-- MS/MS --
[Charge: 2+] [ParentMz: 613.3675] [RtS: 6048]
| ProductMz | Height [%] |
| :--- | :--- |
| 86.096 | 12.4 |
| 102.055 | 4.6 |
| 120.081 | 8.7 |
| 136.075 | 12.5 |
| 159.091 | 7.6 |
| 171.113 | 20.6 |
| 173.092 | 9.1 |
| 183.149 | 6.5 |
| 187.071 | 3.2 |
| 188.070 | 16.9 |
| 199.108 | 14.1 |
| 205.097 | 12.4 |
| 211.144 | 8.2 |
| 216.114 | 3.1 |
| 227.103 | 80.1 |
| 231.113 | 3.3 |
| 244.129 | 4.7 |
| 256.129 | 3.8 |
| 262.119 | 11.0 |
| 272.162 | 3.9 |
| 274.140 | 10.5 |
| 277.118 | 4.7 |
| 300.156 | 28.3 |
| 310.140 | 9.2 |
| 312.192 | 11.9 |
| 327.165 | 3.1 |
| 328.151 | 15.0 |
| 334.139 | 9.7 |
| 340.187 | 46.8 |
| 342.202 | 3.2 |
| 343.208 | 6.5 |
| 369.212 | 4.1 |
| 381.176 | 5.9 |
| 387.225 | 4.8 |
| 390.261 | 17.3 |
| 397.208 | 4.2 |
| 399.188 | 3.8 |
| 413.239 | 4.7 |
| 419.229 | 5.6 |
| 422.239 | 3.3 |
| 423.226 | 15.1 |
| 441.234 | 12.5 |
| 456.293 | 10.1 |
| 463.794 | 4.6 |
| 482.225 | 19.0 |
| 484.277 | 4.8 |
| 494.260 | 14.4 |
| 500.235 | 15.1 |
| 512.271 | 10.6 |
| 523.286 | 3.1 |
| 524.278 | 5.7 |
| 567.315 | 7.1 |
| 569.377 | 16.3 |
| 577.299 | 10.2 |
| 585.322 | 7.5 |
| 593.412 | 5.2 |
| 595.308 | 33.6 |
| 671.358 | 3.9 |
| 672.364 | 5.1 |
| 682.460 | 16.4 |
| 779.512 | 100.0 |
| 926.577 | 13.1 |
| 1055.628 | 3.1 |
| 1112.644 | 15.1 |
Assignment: IGEFPLIIRPA
Posterior probability: 0.99
PTMs: none
Intensity explained: 37%
Observed mass: 1224.720 Da
Specificity: one end was not made by the enzyme
Fragment ions: 343.21 is y3, 456.29 is y4, 569.38 is y5, 682.46 is y6, 779.51 is y7, 390.26 is y7++, 926.58 is y8, 463.79 is y8++, 1055.63 is y9, 1112.64 is y10, 171.11 is b2, 300.16 is b3, 272.16 is a3, 334.14 is internal GEF, 593.41 is internal PLIIR, 86.10 is imm(L/I), 102.06 is imm(E), 120.08 is imm(F)

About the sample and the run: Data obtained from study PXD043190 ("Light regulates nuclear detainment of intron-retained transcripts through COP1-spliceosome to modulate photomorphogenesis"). The material is from Arabidopsis thaliana. Experimental condition: genotype: DCS1 overexpression (YFP tag); treatment: immunoprecipitation bait DCS1 (YFP tag). Digest: trypsin. Peptides were fragmented with HCD and the spectra were recorded on Orbitrap Fusion.